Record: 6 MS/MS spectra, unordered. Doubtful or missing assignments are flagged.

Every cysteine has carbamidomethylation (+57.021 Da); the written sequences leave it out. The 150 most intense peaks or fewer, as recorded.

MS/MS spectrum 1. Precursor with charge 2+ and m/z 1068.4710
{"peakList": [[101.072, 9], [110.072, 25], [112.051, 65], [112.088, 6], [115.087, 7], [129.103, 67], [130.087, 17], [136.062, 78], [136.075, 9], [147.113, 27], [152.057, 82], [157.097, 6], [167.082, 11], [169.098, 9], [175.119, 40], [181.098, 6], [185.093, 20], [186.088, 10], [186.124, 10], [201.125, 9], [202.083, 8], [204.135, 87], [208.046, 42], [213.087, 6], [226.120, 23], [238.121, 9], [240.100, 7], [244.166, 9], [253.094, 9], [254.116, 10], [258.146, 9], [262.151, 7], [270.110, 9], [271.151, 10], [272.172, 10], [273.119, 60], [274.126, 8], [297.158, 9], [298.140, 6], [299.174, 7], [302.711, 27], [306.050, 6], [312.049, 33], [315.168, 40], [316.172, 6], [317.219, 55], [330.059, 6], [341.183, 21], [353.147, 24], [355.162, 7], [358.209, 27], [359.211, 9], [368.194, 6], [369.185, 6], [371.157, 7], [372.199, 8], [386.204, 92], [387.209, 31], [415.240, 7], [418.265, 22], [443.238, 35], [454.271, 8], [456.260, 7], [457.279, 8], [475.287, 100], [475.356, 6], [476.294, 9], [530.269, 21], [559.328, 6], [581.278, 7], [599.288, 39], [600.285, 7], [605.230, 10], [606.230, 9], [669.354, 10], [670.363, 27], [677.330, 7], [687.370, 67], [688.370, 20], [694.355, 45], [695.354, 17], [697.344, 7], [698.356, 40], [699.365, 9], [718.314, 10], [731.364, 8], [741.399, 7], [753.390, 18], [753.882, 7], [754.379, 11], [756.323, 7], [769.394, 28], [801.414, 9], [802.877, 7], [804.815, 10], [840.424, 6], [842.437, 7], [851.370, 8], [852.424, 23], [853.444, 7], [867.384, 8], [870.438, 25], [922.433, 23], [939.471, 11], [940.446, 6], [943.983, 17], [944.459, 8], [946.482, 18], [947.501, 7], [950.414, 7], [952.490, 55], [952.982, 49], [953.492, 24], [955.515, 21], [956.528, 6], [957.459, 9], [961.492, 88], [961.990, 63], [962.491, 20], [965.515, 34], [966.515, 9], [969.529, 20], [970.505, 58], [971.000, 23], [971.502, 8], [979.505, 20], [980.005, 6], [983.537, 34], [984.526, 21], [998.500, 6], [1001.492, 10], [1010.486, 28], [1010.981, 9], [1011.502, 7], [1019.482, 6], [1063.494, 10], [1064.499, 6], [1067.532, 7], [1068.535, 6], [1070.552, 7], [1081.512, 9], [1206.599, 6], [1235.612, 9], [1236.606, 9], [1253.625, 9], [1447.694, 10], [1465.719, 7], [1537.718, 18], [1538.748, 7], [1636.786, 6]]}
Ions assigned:
m/z 147.113: y1
m/z 204.135: y2
m/z 317.219: y3
m/z 418.265: y4
m/z 475.287: y5
m/z 687.370: y7
m/z 801.414: y8
m/z 271.151: b2
m/z 372.199: b3
m/z 443.238: b4
m/z 530.269: b5
m/z 867.384: b8
m/z 1081.512: b10
m/z 129.103: y1-H2O
m/z 130.087: y1-NH3
m/z 186.124: y2-H2O
m/z 457.279: y5-H2O
m/z 669.354: y7-H2O
m/z 957.459: y10-H3PO4
m/z 1070.552: y11-H3PO4
m/z 599.288: b6-H3PO4
m/z 698.356: b7-H3PO4
m/z 769.394: b8-H3PO4
m/z 870.438: b9-H3PO4
m/z 950.414: b9-H2O
m/z 983.537: b10-H3PO4
m/z 1063.494: b10-H2O
m/z 415.240: a4
m/z 1019.482: p-H3PO4^2
m/z 270.110: int PDG
m/z 371.157: int PDGT
m/z 112.088: R-NH3 immonium
m/z 476.294: y5 iso1
m/z 688.370: y7 iso1
m/z 699.365: b7-H3PO4 iso1
m/z 1064.499: b10-H2O iso1
Possible identities:
1. RNTASS[+79.9663]VATLS[+79.9663]SNPDGTLGK: 70%
2. RNTASS[+79.9663]VATLSS[+79.9663]NPDGTLGK: 25%
Too few site-determining ions to place the modification firmly.
Protein's organism: Neurospora crassa

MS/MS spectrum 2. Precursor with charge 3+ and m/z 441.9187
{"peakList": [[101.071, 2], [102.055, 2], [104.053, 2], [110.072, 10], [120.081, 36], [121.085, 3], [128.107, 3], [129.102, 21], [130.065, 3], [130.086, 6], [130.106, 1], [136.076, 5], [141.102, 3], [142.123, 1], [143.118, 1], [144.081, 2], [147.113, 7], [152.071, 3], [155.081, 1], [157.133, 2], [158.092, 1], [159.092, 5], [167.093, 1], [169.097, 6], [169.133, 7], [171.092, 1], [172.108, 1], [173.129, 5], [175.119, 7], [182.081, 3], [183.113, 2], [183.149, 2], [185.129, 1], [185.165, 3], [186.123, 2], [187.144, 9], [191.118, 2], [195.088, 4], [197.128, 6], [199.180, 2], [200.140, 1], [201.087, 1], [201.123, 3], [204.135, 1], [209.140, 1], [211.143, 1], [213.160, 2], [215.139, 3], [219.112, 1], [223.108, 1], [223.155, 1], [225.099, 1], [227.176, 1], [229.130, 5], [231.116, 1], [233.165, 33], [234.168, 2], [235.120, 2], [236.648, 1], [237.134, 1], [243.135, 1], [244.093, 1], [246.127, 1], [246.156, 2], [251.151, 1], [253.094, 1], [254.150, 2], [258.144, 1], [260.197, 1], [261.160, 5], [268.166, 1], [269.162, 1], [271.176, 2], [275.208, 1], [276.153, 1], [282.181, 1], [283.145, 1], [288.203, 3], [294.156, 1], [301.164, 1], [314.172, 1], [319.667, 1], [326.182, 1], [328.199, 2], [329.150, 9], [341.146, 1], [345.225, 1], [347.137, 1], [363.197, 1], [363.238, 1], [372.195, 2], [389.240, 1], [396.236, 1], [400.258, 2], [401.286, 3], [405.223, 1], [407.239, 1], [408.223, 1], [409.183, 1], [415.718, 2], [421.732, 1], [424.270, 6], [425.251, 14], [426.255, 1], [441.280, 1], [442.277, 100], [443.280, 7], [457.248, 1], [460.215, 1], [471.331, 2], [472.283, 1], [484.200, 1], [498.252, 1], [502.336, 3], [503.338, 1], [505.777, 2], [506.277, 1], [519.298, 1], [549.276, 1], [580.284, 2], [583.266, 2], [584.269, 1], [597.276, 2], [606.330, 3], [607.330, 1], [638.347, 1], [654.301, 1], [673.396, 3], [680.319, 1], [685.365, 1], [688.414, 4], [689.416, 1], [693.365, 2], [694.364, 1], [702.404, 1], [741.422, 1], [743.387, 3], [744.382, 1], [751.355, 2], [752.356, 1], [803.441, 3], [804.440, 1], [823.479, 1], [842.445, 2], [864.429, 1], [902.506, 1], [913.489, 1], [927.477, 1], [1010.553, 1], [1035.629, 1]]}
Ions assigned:
m/z 147.113: y1
m/z 260.197: y2
m/z 519.298: y5
m/z 606.330: y6
m/z 743.387: y7
m/z 372.195: y7^2
m/z 842.445: y8
m/z 421.732: y8^2
m/z 913.489: y9
m/z 457.248: y9^2
m/z 1010.553: y10
m/z 505.777: y10^2
m/z 201.123: b2
m/z 129.102: y1-H2O
m/z 130.086: y1-NH3
m/z 363.197: y7-H2O^2
m/z 183.113: b2-H2O
m/z 173.129: a2
m/z 104.053: M immonium
m/z 110.072: H immonium
m/z 130.106: y1-H2O iso1
m/z 506.277: y10^2 iso1
m/z 607.330: y6 iso1
Possible identities:
1. VTIPAVHSGMAIK: 90%
Error: -2.8 ppm
Intensity explained: 16%
Protein's organism: Neurospora crassa

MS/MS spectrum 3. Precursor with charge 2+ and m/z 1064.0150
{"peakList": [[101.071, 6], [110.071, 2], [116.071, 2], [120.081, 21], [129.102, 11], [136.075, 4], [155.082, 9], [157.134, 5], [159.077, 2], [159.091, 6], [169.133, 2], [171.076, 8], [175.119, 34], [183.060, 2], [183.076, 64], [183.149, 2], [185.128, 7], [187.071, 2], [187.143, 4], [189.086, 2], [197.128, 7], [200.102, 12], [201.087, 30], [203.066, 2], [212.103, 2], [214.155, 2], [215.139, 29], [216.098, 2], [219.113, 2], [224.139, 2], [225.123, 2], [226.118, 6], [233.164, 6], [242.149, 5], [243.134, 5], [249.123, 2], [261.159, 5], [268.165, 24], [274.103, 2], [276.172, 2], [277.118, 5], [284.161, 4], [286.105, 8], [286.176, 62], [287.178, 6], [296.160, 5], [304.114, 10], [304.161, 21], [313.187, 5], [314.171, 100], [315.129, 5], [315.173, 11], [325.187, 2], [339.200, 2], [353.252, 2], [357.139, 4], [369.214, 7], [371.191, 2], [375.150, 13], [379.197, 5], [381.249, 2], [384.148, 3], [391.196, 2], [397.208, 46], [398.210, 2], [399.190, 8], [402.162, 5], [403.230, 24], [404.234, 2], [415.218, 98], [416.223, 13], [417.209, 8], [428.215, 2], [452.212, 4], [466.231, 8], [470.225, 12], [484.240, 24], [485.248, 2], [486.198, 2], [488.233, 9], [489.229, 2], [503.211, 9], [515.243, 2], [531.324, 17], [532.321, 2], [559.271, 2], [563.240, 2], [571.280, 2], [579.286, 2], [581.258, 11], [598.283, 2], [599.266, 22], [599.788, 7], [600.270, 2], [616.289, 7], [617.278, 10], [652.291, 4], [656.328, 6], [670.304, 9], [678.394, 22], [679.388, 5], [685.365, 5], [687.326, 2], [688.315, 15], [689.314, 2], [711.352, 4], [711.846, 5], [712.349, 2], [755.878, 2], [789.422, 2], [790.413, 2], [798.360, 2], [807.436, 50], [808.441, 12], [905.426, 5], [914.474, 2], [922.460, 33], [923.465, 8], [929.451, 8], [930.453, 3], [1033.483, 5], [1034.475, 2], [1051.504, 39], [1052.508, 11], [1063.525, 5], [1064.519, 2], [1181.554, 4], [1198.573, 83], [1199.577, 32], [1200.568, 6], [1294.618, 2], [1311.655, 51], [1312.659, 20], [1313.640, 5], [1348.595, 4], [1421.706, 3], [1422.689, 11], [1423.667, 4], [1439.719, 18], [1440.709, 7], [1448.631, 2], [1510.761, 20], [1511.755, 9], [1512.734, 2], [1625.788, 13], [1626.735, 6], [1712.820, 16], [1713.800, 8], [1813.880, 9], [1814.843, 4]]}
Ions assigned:
m/z 175.119: y1
m/z 304.161: y2
m/z 403.230: y3
m/z 531.324: y4
m/z 678.394: y5
m/z 807.436: y6
m/z 922.460: y7
m/z 1051.504: y8
m/z 1198.573: y9
m/z 599.788: y9^2
m/z 1311.655: y10
m/z 656.328: y10^2
m/z 1439.719: y11
m/z 1510.761: y12
m/z 755.878: y12^2
m/z 1625.788: y13
m/z 1712.820: y14
m/z 1813.880: y15
m/z 201.087: b2
m/z 314.171: b3
m/z 415.218: b4
m/z 617.278: b6
m/z 688.315: b7
m/z 929.451: b9
m/z 789.422: y6-H2O
m/z 790.413: y6-NH3
m/z 905.426: y7-NH3
m/z 1033.483: y8-H2O
m/z 1181.554: y9-NH3
m/z 1294.618: y10-NH3
m/z 1421.706: y11-H2O
m/z 1422.689: y11-NH3
m/z 711.352: y11-H2O^2
m/z 711.846: y11-NH3^2
m/z 183.076: b2-H2O
m/z 296.160: b3-H2O
m/z 397.208: b4-H2O
m/z 484.240: b5-H2O
m/z 599.266: b6-H2O
m/z 670.304: b7-H2O
m/z 798.360: b8-H2O
m/z 286.176: a3
m/z 157.134: int AL-CO
m/z 159.077: int DA-CO
m/z 171.076: int TS-H2O
m/z 185.128: int AL
m/z 187.071: int DA
m/z 187.143: int LT-CO
m/z 189.086: int TS
m/z 197.128: int LT-H2O
m/z 200.102: int AQ
m/z 203.066: int SD
m/z 214.155: int QL-CO
m/z 215.139: int LT
m/z 233.164: int LF-CO
m/z 242.149: int QL
m/z 249.123: int FE-CO
m/z 261.159: int LF
m/z 274.103: int SDA
m/z 276.172: int FK
m/z 277.118: int FE
m/z 286.105: int TSD-H2O
m/z 304.114: int TSD
m/z 313.187: int AQL
m/z 315.129: int DAQ
m/z 375.150: int TSDA
m/z 402.162: int SDAQ
m/z 428.215: int DAQL
m/z 101.071: Q immonium
m/z 120.081: F immonium
m/z 287.178: a3 iso1
m/z 315.173: b3 iso1
m/z 398.210: b4-H2O iso1
m/z 404.234: y3 iso1
m/z 416.223: b4 iso1
m/z 485.248: b5-H2O iso1
m/z 600.270: b6-H2O iso1
m/z 689.314: b7 iso1
m/z 712.349: y11-NH3^2 iso1
m/z 808.441: y6 iso1
m/z 923.465: y7 iso1
m/z 930.453: b9 iso1
m/z 1052.508: y8 iso1
m/z 1199.577: y9 iso1
m/z 1312.659: y10 iso1
m/z 1511.755: y12 iso1
Possible identities:
1. [+42.0106]-SALTSDAQLFEDEFKVER: 99%
Error: -0.6 ppm
Intensity explained: 82%
Protein's organism: Neurospora crassa

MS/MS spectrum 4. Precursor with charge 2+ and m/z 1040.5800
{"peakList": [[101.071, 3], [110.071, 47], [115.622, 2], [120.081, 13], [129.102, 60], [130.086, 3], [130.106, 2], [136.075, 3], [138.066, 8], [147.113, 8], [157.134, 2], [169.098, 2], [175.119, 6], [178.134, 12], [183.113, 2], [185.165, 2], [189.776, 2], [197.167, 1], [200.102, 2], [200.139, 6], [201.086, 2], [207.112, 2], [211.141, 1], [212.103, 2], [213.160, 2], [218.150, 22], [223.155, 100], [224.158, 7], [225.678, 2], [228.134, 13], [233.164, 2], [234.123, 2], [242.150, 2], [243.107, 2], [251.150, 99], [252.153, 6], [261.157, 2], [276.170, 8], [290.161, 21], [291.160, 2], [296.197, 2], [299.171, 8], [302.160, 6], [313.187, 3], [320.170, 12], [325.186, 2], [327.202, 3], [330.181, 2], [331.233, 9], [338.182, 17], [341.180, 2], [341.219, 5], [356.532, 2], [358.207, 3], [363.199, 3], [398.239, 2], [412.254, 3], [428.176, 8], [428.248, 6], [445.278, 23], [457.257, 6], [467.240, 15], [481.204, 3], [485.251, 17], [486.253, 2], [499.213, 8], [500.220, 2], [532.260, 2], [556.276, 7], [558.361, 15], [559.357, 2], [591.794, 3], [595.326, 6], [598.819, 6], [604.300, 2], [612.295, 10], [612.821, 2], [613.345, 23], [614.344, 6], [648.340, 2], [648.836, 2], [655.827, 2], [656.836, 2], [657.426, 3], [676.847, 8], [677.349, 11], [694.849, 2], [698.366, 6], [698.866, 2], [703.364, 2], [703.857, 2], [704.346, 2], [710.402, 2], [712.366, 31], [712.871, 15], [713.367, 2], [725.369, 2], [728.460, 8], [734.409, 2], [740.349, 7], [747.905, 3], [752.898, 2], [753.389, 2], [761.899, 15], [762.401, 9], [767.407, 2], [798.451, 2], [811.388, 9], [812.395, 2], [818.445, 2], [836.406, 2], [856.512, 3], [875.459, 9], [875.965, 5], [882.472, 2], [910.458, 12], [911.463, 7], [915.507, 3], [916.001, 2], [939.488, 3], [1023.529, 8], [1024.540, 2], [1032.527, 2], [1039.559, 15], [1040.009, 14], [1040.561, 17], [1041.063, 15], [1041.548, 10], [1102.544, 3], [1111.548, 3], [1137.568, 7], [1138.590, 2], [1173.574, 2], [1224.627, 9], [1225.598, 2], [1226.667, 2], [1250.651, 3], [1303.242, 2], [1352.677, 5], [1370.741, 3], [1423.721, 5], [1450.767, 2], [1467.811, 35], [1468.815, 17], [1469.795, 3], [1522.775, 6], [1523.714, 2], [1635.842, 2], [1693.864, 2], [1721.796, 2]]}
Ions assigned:
m/z 147.113: y1
m/z 218.150: y2
m/z 331.233: y3
m/z 445.278: y4
m/z 558.361: y5
m/z 657.426: y6
m/z 728.460: y7
m/z 856.512: y8
m/z 1370.741: y14
m/z 1467.811: y15
m/z 734.409: y15^2
m/z 798.451: y16^2
m/z 915.507: y18^2
m/z 251.150: b2
m/z 338.182: b3
m/z 485.251: b4
m/z 613.345: b5
m/z 710.402: b6
m/z 767.407: b7
m/z 1111.548: b11
m/z 556.276: b11^2
m/z 1224.627: b12
m/z 612.821: b12^2
m/z 1352.677: b13
m/z 676.847: b13^2
m/z 1423.721: b14
m/z 712.366: b14^2
m/z 1522.775: b15
m/z 761.899: b15^2
m/z 818.445: b16^2
m/z 875.459: b17^2
m/z 129.102: y1-H2O
m/z 130.086: y1-NH3
m/z 200.139: y2-H2O
m/z 428.248: y4-NH3
m/z 1450.767: y15-NH3
m/z 320.170: b3-H2O
m/z 467.240: b4-H2O
m/z 595.326: b5-H2O
m/z 604.300: b12-NH3^2
m/z 703.364: b14-H2O^2
m/z 703.857: b14-NH3^2
m/z 752.898: b15-H2O^2
m/z 753.389: b15-NH3^2
m/z 223.155: a2
m/z 457.257: a4
m/z 185.165: int VI-CO
m/z 200.102: int QA
m/z 201.086: int EA
m/z 213.160: int VI
m/z 228.134: int IN
m/z 242.150: int IQ
m/z 276.170: int FK
m/z 299.171: int QAV
m/z 313.187: int AIQ
m/z 327.202: int VIN
m/z 341.219: int INI
m/z 363.199: int SFK
m/z 398.239: int AVIN
m/z 412.254: int IQAV
m/z 428.176: int PGSGE
m/z 499.213: int PGSGEA
m/z 101.071: Q immonium
m/z 110.071: H immonium
m/z 120.081: F immonium
m/z 130.106: y1-H2O iso1
m/z 224.158: a2 iso1
m/z 252.153: b2 iso1
m/z 486.253: b4 iso1
m/z 500.220: int PGSGEA iso1
m/z 614.344: b5 iso1
m/z 677.349: b13^2 iso1
m/z 712.871: b14^2 iso1
m/z 713.367: b14^2 iso2
m/z 762.401: b15^2 iso1
m/z 875.965: b17^2 iso1
m/z 916.001: y18^2 iso1
m/z 1468.815: y15 iso1
Possible identities:
1. HISFKPGSGEAIQAVINIAK: 99%
Error: -1.1 ppm
Intensity explained: 73%
Protein's organism: Neurospora crassa

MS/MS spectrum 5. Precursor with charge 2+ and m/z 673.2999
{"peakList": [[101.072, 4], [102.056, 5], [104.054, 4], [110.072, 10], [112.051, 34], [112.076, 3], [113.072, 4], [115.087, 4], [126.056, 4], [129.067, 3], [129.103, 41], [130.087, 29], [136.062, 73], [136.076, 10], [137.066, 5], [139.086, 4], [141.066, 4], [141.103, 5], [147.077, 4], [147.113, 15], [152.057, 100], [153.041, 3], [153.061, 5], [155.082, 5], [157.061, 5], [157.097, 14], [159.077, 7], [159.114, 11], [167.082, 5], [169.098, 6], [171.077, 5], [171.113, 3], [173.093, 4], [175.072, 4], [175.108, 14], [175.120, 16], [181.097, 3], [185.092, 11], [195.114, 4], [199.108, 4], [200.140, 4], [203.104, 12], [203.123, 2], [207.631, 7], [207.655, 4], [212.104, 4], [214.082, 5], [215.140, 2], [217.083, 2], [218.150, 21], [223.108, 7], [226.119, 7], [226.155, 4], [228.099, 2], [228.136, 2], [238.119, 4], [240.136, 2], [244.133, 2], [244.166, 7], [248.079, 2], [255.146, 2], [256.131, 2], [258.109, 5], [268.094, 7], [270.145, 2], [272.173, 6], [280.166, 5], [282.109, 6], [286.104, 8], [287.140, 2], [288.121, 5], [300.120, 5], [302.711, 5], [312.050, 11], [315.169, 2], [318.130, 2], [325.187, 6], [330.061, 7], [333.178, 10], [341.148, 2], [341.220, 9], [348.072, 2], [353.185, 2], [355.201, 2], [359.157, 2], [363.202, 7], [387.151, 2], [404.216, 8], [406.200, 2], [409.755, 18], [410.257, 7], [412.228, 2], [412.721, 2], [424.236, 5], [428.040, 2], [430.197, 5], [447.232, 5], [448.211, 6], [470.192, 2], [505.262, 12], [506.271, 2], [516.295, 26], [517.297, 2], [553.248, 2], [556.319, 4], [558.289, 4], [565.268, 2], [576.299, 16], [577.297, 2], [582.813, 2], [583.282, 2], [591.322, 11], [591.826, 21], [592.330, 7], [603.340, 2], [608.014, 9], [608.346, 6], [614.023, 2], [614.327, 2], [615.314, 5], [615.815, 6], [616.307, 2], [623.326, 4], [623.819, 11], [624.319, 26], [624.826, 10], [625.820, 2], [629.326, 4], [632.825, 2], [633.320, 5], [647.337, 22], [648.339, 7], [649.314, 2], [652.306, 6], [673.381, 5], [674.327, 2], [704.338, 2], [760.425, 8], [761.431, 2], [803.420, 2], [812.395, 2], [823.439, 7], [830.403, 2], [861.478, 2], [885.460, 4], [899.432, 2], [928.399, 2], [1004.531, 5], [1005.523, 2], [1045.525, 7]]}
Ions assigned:
m/z 147.113: y1
m/z 218.150: y2
m/z 333.178: y3
m/z 404.216: y4
m/z 505.262: y5
m/z 576.299: y6
m/z 647.337: y7
m/z 760.425: y8
m/z 203.104: b2
m/z 318.130: b3
m/z 129.103: y1-H2O
m/z 130.087: y1-NH3
m/z 200.140: y2-H2O
m/z 315.169: y3-H2O
m/z 558.289: y6-H2O
m/z 629.326: y7-H2O
m/z 1045.525: y11-H3PO4
m/z 185.092: b2-H2O
m/z 300.120: b3-H2O
m/z 387.151: b4-H3PO4
m/z 175.108: a2
m/z 258.109: int ADA
m/z 288.121: int TAD
m/z 359.157: int ATAD
m/z 577.297: y6 iso1
m/z 648.339: y7 iso1
m/z 761.431: y8 iso1
Possible identities:
1. TTDS[+79.9663]TLAATADAK: 75%
2. TTDST[+79.9663]LAATADAK: 20%
Too few site-determining ions to place the modification firmly.
Protein's organism: Neurospora crassa

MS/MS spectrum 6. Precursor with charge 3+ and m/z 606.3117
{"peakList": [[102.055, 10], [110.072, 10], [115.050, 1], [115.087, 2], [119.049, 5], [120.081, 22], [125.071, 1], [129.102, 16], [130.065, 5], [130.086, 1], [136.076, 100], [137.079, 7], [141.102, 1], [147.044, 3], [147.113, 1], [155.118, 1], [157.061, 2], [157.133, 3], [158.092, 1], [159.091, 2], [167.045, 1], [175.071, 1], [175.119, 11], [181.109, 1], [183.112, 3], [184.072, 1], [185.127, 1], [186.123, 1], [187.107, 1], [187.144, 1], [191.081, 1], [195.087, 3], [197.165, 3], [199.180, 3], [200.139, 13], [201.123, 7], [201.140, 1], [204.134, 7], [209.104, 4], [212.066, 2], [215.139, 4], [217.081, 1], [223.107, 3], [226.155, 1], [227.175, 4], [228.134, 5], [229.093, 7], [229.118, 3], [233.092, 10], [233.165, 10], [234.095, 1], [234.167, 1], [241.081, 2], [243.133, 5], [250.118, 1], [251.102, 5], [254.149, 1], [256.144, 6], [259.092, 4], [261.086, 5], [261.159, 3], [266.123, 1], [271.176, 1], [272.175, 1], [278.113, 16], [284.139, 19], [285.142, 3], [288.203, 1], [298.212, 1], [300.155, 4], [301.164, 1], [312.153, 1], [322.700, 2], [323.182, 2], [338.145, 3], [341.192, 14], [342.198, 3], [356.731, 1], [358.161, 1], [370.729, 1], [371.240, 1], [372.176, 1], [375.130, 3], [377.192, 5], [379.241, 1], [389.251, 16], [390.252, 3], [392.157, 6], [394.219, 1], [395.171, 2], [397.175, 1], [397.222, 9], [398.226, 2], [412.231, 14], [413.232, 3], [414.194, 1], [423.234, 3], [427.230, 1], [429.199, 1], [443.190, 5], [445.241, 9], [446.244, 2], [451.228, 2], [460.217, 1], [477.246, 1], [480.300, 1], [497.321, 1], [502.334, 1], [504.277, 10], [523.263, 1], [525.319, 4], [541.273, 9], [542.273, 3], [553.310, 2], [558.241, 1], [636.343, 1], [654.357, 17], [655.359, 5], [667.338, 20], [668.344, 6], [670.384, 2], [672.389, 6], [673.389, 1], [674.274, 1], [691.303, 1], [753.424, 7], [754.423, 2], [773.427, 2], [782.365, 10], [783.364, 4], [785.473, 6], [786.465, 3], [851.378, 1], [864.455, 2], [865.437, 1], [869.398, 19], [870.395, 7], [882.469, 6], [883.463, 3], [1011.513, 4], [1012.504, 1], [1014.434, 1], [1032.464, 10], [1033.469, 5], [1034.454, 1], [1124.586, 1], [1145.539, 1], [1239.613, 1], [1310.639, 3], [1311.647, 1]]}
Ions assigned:
m/z 175.119: y1
m/z 288.203: y2
m/z 504.277: y4
m/z 667.338: y5
m/z 782.365: y6
m/z 869.398: y7
m/z 1032.464: y8
m/z 1145.539: y9
m/z 261.159: b2
m/z 389.251: b3
m/z 672.389: b5
m/z 785.473: b6
m/z 158.092: y1-NH3
m/z 271.176: y2-NH3
m/z 851.378: y7-H2O
m/z 371.240: b3-H2O
m/z 186.123: b3-H2O^2
m/z 233.165: a2
m/z 187.144: int TL-CO
m/z 215.139: int TL
m/z 217.081: int DT
m/z 223.107: int YS-CO
m/z 226.155: int KP
m/z 233.092: int YS-H2O
m/z 251.102: int YS
m/z 256.144: int PW-CO
m/z 284.139: int PW
m/z 397.222: int PWI
m/z 412.231: int KPW
m/z 525.319: int LKPW
m/z 120.081: F immonium
m/z 136.076: Y immonium
m/z 159.091: W immonium
m/z 137.079: Y immonium iso1
m/z 234.095: int YS-H2O iso1
m/z 234.167: a2 iso1
m/z 285.142: int PW iso1
m/z 390.252: b3 iso1
m/z 398.226: int PWI iso1
m/z 413.232: int KPW iso1
m/z 668.344: y5 iso1
m/z 673.389: b5 iso1
m/z 783.364: y6 iso1
m/z 870.395: y7 iso1
m/z 1033.469: y8 iso1
Possible identities:
1. FLKPWIYSDYDTLR: 99%
Error: -3.5 ppm
Intensity explained: 52%
Protein's organism: Neurospora crassa

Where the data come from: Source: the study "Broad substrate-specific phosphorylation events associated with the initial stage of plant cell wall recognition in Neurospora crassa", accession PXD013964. The sample was prepared from Neurospora crassa. The peptides result from digestion with trypsin. The experiment used Q Exactive as its mass spectrometer.